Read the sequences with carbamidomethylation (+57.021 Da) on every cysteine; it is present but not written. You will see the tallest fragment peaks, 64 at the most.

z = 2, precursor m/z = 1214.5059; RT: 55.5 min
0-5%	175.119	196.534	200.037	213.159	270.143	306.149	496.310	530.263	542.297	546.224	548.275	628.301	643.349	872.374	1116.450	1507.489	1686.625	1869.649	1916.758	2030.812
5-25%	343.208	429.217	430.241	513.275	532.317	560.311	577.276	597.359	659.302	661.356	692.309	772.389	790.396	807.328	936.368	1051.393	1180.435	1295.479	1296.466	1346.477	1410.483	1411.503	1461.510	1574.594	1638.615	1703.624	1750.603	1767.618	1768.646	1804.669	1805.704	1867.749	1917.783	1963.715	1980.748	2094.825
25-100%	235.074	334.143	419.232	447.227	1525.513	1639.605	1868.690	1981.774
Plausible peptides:
  SM[+15.9949]VILTEIDDDEDEDDM[+15.9949]SPAR 99%
Formula: C96H154N24O45S2; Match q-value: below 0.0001; Organism: Sordaria macrospora; Neutral mass: 2426.997 Da
Assignments: y1 175.12 | internal VI 213.16 | b2 235.07 | b3-CH4SO 270.14 | a3 306.15 | b3 334.14 | y3 343.21 | a4 419.23 | b4-H2O 429.22 | y4 430.24 | b4 447.23 | b5-CH4SO 496.31 | y5-CH4SO 513.28 | a5 532.32 | b5-H2O 542.30 | b5 560.31 | y5 577.28 | b6-CH4SO 597.36 | y6-CH4SO 628.30 | b6-H2O 643.35 | b6 661.36 | y6 692.31 | b7-H2O 772.39 | b7 790.40 | y7 807.33 | y8-CH4SO 872.37 | y8 936.37 | y9 1051.39 | y10 1180.44 | y11 1295.48 | y12 1410.48 | y13-H2O 1507.49 | y13 1525.51 | y14-CH4SO 1574.59 | y14 1638.62 | y15-NH3 1750.60 | y16 1868.69 | y17-CH4SO 1917.78 | b17-H2O 1980.75 | y17 1981.77

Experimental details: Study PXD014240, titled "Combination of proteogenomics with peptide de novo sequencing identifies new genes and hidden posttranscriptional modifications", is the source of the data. The material is from Sordaria macrospora. Sample conditions: strain: R19027 (wild type); genotype: wild type; genome: PRJNA391581; material: mycelium; time: 7 days; medium: BMM liquid medium; method: trypsin digestion, pH 8. Proteins were digested with trypsin.